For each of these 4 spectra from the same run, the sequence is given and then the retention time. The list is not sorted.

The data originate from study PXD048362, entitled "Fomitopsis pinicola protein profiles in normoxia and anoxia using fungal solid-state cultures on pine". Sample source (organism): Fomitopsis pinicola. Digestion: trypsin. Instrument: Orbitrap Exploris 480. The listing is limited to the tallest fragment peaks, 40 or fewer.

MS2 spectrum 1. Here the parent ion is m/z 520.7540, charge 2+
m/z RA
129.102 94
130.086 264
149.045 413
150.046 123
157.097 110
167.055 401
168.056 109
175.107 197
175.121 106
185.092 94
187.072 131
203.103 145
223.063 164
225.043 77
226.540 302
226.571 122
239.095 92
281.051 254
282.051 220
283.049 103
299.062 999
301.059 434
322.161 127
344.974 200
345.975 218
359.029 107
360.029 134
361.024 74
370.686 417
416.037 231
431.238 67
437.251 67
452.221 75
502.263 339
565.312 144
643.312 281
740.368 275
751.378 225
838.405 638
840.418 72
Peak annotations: 175.12 is y1 +R; 437.25 is y3 +YV; 565.31 is y4 +Q; 751.38 is y6 +GE; 838.41 is y7 +S; 203.10 is b2 +TT; 185.09 is b2-H2O; 175.11 is a2
Top hit: TTSGEQYVR, near certain, 99%
tR = 15.6 min

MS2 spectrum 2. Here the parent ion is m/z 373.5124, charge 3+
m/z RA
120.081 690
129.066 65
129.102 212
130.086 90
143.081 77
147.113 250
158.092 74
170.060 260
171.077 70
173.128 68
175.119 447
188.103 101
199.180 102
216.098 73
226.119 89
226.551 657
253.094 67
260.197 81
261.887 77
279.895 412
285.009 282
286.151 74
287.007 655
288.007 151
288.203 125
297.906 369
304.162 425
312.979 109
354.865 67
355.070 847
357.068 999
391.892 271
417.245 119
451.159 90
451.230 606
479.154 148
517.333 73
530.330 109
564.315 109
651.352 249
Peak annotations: 175.12 is y1 +R; 304.16 is y2 +E; 451.23 is y3 +F; 226.12 is y3 2+; 564.32 is y4 +L; 651.35 is y5 +S; 216.10 is b2 +NT; 158.09 is y1-NH3; 286.15 is y2-H2O; 451.16 is b4-NH3; 188.10 is a2; 120.08 is imm. F
Top hit: NTDHSLFER, near certain, 99%
tR = 22.1 min

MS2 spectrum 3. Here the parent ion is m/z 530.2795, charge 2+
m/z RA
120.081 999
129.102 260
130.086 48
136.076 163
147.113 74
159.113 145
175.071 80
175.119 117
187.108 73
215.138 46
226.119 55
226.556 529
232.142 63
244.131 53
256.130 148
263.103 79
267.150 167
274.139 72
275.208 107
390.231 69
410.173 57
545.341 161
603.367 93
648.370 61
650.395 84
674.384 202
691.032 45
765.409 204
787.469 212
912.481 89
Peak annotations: 147.11 is y1 +K; 275.21 is y2 +K; 390.23 is y3 +D; 650.40 is y5 +FL; 765.41 is y6 +D; 912.48 is y7 +F; 410.17 is b3 +FFD; 129.10 is y1-H2O; 130.09 is y1-NH3; 267.15 is a2; 244.13 is internal DK; 263.10 is internal FD; 120.08 is imm. F
Top hit: FFDFLDKK, near certain, 99%
Another precursor seems to contribute: SSVLETIVGR (2+, m/z 530.80): 175.07 is b2; 175.12 is y1; 232.14 is y2; 274.14 is b3; 545.34 is y5; 674.38 is y6; 787.47 is y7
tR = 63.0 min

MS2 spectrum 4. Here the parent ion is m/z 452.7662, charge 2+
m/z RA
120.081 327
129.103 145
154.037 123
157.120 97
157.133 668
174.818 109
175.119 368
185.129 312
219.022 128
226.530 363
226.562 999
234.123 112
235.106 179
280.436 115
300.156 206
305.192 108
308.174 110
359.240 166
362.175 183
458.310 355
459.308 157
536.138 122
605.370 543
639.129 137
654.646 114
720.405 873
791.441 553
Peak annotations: 175.12 is y1 +R; 359.24 is y3 +IA; 458.31 is y4 +V; 605.37 is y5 +F; 720.41 is y6 +D; 791.44 is y7 +A; 185.13 is b2 +LA; 300.16 is b3 +D; 157.13 is a2; 120.08 is imm. F
Top hit: LADFVIAR, near certain, 99%
tR = 53.1 min